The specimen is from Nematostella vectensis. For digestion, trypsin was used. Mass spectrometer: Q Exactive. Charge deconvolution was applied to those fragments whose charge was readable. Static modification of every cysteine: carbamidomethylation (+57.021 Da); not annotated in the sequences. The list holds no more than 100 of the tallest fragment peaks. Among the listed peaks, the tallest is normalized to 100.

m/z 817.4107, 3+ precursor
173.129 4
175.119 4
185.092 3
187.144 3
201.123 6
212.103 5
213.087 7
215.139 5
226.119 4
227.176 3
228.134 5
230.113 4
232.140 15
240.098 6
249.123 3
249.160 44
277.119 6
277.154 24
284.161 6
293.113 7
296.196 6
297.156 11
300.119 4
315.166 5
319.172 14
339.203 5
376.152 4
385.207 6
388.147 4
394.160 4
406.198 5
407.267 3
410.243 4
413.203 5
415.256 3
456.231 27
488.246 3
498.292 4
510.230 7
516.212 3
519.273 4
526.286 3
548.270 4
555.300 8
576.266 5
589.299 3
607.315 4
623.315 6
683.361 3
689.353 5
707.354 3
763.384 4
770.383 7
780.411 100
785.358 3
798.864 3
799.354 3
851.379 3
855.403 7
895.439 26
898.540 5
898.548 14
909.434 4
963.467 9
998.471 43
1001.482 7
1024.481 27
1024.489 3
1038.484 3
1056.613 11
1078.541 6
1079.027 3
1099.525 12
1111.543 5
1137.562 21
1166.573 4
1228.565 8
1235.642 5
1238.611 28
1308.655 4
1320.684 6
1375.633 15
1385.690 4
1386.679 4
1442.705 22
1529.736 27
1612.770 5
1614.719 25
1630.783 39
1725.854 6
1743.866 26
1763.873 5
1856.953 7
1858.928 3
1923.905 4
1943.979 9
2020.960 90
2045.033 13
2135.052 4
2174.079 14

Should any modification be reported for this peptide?
No reportable modification.

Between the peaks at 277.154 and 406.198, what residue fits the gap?
Difference 129.044, in line with glutamate (E) (residue mass 129.043).

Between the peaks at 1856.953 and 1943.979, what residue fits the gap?
That is a gap of 87.026, so it matches serine (S) (residue mass 87.032).

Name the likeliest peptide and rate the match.
LYETSLLTSGFTLEDPQVHSGR - confident

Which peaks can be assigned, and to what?
int SL-CO 173.129; y1 175.119; int DP-CO 185.092; int LT-CO 187.144; int SL 201.123; int DP 213.087; int LT 215.139; int PQ 226.119; int LL 227.176; int QV 228.134; y2 232.140; int FT 249.123; a2 249.160; b2 277.154; int YE 293.113; y3 319.172; int YET-H2O 376.152; int YET 394.160; b3 406.198; int TSLL 415.256; y4 456.231; y5 555.300; b5-H2O 576.266; y6 683.361; b6-H2O 689.353; b6 707.354; y7-NH3 763.384; y7 780.411; y8 895.439; y9 1024.481; y20-H2O^2 1078.541; y20-NH3^2 1079.027; y10 1137.562; y11 1238.611; y12 1385.690; y13 1442.705; y14 1529.736; y15-H2O 1612.770; y15 1630.783; y16-H2O 1725.854; y16 1743.866; y17 1856.953; y18 1943.979; y19 2045.033; y20 2174.079

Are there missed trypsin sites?
No.